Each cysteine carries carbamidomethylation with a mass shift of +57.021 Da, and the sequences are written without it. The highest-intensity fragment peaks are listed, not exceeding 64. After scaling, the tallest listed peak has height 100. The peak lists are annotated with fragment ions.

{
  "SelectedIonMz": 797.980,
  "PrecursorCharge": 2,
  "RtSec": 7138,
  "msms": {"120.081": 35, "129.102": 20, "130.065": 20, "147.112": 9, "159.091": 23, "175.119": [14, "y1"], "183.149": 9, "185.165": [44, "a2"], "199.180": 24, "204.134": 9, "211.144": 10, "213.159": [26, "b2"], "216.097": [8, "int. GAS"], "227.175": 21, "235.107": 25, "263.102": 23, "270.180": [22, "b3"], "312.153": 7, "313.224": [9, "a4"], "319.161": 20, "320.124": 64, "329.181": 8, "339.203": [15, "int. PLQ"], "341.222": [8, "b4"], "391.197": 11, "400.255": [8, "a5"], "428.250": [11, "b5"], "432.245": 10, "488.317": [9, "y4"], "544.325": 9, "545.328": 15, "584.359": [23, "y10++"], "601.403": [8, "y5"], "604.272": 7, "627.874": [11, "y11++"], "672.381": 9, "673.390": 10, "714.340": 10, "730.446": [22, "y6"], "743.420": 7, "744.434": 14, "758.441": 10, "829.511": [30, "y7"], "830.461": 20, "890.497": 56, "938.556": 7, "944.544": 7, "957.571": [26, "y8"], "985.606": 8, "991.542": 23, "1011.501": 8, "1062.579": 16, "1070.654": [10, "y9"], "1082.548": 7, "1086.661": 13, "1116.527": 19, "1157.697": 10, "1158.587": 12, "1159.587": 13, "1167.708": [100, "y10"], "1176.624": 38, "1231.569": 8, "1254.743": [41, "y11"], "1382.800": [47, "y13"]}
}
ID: LVGASPLQVELSLIR - 0.99
Chemical formula: C72H127N19O21; Calculated monoisotopic mass: 1593.9454 Da; Neutral mass: 1593.945 Da

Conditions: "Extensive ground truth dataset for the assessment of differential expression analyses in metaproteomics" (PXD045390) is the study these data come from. For digestion, trypsin was used. Setup: Orbitrap Exploris 480, HCD.